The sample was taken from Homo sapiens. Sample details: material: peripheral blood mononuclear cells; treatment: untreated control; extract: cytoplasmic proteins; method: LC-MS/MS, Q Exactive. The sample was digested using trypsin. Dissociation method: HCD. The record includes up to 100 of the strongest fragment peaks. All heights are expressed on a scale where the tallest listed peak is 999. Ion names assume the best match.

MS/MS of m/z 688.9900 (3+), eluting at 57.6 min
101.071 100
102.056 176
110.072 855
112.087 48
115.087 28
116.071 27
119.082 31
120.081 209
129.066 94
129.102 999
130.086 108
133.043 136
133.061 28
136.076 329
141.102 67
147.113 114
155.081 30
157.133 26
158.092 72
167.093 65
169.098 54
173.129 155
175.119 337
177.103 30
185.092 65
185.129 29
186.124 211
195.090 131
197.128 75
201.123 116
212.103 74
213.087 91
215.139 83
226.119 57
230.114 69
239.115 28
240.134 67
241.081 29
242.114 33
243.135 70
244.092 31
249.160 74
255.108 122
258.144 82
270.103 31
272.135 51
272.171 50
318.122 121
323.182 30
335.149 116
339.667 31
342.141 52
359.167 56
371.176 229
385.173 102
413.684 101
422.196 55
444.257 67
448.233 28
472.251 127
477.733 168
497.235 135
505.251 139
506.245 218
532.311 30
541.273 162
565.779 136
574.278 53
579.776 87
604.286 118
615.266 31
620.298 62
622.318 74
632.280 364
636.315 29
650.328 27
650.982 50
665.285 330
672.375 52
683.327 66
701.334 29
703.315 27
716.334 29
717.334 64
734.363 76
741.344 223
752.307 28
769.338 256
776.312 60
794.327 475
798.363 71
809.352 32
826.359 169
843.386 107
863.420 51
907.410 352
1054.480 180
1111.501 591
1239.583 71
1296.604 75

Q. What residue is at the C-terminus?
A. Arginine [R].

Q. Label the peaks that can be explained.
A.
175.119  y1 +R
335.149  y2 +C(cam)
448.233  y3 +I
505.251  y4 +G
665.285  y5 +C(cam)
794.327  y6 +E
907.410  y7 +L
1054.480  y8 +F
1111.501  y9 +G
1239.583  y10 +K
620.298  y10(2+)
1296.604  y11 +G
717.334  y12(2+) +H
272.135  b2 +DR
359.167  b3 +S
472.251  b4 +L
632.280  b5 +C(cam)
769.338  b6 +H
385.173  b6(2+)
826.359  b7 +G
413.684  b7(2+)
477.733  b8(2+) +K
506.245  b9(2+) +G
579.776  b10(2+) +F
636.315  b11(2+) +L
158.092  y1-NH3
318.122  y2-NH3
776.312  y6-H2O
255.108  b2-NH3
342.141  b3-NH3
752.307  b6-NH3
497.235  b9-H2O(2+)
444.257  a4
604.286  a5
741.344  a6
798.363  a7
173.129  internal-SL-CO
186.124  internal-GK
201.123  internal-SL
215.139  internal-LE-CO
243.135  internal-LE
323.182  internal-HGK
102.056  immonium E
110.072  immonium H
112.087  immonium R-NH3
120.081  immonium F
133.043  immonium C(cam)

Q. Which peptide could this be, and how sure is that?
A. DRSLC(cam)HGKGFLEC(cam)GIC(cam)R - very high